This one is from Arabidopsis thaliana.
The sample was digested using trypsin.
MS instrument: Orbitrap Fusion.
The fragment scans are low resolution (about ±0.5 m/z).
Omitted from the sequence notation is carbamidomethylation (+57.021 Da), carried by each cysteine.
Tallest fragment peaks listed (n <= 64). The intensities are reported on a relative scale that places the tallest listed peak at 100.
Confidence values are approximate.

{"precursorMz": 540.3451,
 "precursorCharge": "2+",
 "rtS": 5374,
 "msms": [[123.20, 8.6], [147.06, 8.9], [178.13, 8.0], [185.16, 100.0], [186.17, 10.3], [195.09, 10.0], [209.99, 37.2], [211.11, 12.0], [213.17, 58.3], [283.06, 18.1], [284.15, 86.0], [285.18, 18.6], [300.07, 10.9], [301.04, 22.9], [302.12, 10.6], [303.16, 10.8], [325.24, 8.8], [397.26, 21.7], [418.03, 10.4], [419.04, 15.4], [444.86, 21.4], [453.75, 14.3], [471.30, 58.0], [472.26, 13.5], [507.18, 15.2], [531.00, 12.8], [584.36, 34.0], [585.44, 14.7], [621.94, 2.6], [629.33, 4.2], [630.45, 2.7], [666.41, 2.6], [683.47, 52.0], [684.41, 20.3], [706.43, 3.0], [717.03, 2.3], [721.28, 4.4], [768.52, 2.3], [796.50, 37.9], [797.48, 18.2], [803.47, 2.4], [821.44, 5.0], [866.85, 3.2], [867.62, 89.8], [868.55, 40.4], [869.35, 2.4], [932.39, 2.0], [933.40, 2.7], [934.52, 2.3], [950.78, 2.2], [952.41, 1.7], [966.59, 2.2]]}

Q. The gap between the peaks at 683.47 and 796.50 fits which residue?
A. Taking the difference yields 113.03, in agreement with leucine or isoleucine (L/I), residue mass 113.08.

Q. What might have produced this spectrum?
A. [Acetyl]-AVALVLPNLK
Estimated confidence: very likely
Lower-ranked matches: nothing close

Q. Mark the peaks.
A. y1+ at 147.06 | a2+ at 185.16 | b2-H2O+ at 195.09 | b2+ at 213.17 | b3+ at 284.15 | b4+ at 397.26 | y4+ at 471.30 | y4+ M+1 at 472.26 | y5+ at 584.36 | y5+ M+1 at 585.44 | y6-NH3+ at 666.41 | y6+ at 683.47 | y6+ M+1 at 684.41 | b7+ at 706.43 | y7+ at 796.50 | y7+ M+1 at 797.48 | b8-NH3+ at 803.47 | y8+ at 867.62 | y8+ M+1 at 868.55 | y9+ at 966.59

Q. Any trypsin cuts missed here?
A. None were missed.

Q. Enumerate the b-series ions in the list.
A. b2, b3, b4 and b7.

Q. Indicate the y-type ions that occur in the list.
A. y1, y4, y5, y6, y7, y8 and y9.